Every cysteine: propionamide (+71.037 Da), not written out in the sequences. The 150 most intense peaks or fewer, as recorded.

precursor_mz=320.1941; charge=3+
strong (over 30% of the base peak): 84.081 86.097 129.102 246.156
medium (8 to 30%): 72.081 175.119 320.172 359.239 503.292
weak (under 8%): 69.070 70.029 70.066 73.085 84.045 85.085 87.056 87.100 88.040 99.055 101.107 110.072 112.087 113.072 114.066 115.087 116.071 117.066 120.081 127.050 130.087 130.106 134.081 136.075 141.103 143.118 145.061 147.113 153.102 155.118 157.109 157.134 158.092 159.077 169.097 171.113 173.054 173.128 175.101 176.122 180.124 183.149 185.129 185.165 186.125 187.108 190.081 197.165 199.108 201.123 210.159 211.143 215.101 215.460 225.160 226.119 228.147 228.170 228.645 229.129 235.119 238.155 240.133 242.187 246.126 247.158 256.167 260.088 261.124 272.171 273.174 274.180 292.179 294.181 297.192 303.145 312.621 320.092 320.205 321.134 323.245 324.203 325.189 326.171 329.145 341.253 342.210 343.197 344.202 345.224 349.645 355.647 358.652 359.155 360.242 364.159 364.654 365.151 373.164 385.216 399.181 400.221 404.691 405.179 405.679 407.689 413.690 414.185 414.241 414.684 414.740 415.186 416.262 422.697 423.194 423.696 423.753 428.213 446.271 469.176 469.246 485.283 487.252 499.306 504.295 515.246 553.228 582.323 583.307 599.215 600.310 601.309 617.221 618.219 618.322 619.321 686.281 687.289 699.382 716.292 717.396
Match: KLDVSAVAR
Confidence: 80%
Other candidates: KLVDSAVAR, 10%; KDVLEKAR, 5%
Measured neutral mass: 957.560 Da
Peak assignments for the leading candidate:
immonium V	72.081
immonium V isotope	73.085
immonium K-17	84.081
immonium K-17 isotope	85.085
immonium L/I	86.097
immonium L/I isotope	87.100
immonium D	88.040
a1	101.107
immonium R-17	112.087
internal AV-28	143.118
y1-18	157.109
y1-17	158.092
internal SA	159.077
internal VS-18	169.097
internal AV	171.113
y1	175.119
y1 isotope	176.122
internal VS	187.108
internal DV	215.101
b2-17	225.160
y2-18	228.147
b4^2+	228.645
y2-17	229.129
b2	242.187
y2	246.156
y2 isotope	247.158
y3	345.224
y4	416.262
y5-18	485.283
y5	503.292
y5 isotope	504.295
y7-18	699.382
y7	717.396

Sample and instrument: The sample: method: Q Exactive HF. Proteins were digested with trypsin. Fragmentation method: HCD.